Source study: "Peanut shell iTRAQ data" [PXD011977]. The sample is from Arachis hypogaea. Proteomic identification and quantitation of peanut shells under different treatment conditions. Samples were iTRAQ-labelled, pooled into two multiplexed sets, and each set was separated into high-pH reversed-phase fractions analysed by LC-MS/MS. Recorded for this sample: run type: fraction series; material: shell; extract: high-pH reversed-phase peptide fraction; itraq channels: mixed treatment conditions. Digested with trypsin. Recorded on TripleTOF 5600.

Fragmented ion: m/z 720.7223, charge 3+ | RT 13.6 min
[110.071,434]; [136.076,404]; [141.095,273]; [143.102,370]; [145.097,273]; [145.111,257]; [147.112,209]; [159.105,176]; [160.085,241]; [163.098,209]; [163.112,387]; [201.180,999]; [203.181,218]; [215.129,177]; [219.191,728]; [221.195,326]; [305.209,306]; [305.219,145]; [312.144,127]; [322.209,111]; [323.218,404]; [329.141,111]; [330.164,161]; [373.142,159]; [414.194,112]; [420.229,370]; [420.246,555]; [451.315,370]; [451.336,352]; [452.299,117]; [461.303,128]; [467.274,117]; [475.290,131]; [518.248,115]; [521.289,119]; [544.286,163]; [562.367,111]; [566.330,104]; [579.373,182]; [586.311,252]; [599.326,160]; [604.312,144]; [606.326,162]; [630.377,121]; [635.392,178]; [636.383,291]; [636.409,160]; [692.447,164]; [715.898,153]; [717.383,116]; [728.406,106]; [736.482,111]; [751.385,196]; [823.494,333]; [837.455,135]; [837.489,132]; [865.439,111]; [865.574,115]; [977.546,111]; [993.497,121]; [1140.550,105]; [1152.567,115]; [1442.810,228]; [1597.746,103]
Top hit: [iTRAQ8plex]-DPSFNQM[Oxidation]AEQLQK[iTRAQ8plex], 90%
Molecular formula: C79[13C]14H150N24[15N]2O30S
Bonds covered: 9 of 12
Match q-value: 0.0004
Neutral mass: 2159.145 Da
Residues the ladder does not order: P2-S3, E9-L11
Fragment assignments:
ion	m/z
b1+	420.246
y1+	451.315
y5++	475.290
y2+	579.373
b3-H2O+	586.311
b3+	604.312
b4+	751.385
b5+	865.439
b6+	993.497
b7+	1140.550